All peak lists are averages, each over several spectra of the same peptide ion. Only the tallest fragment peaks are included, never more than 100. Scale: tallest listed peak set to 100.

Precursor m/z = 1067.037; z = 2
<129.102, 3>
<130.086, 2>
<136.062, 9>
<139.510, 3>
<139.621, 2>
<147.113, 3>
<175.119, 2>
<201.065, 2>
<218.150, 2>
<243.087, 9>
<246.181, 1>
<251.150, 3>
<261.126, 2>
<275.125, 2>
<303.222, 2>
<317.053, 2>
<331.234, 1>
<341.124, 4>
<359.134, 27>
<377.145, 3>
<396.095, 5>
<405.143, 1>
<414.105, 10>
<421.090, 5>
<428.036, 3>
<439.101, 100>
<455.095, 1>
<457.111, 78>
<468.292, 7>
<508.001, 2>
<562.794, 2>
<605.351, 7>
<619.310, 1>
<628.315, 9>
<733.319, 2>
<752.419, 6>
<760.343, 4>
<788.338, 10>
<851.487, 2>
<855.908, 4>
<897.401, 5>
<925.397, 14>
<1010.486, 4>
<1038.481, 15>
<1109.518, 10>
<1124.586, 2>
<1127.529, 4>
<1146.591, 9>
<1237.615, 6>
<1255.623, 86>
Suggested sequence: T[Phospho]VKEAIRMGSEVFHHLAK [75%]; alternatively TVKEAIRMGS[Phospho]EVFHHLAK [20%]
Fragment assignments (best match): y(1)-H2O (129.102), y(1)-NH3 (130.086), y(1) (147.113), y(2) (218.150), y(3) (331.234), int(MGSE) (405.143), y(4) (468.292), y(10) 2+ (562.794), y(5) (605.351), y(11)-H2O 2+ (619.310), y(11) 2+ (628.315), y(6) (752.419), y(7) (851.487), y(10) (1124.586), y(11)-H2O (1237.615), y(11) (1255.623)

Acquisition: Sample source (organism): Escherichia coli. Fragmentation used: HCD.